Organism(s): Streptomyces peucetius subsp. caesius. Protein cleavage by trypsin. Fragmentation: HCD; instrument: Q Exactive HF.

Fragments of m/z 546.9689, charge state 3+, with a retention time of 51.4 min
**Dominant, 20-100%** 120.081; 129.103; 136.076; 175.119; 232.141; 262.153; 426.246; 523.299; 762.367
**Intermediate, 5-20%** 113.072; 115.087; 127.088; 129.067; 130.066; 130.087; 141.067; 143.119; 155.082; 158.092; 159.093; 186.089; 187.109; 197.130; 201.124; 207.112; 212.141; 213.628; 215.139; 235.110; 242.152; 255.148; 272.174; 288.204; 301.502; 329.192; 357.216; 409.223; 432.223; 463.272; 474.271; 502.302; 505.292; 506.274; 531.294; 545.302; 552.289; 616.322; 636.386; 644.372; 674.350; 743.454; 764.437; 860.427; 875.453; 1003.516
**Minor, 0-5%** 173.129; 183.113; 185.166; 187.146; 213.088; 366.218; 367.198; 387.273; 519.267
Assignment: KLDFEEIQIPPGPR
Confidence: 99%
Modified residues: none
Monoisotopic mass: 1637.8777 Da
Mass error: +4.4 ppm
Explained intensity: 54%
Protein: Energy-dependent translational throttle protein EttA (ettA, A0ABY6I5B5)
Species: Streptomyces peucetius
Precursor neutral mass: 1637.885 Da
Peak identities: 120.081: F immonium; 127.088: PG-CO internal; 155.082: PG internal; 158.092: y(1)-NH3; 175.119: y(1); 213.628: y(4)^2; 242.152: IQ internal; 255.148: y(2)-NH3; 262.153: y(5)^2; 272.174: y(2); 329.192: y(3); 357.216: b(3); 409.223: y(4)-NH3; 426.246: y(4); 506.274: y(5)-NH3; 523.299: y(5); 636.386: y(6); 762.367: b(6); 764.437: y(7); 875.453: b(7); 1003.516: b(8)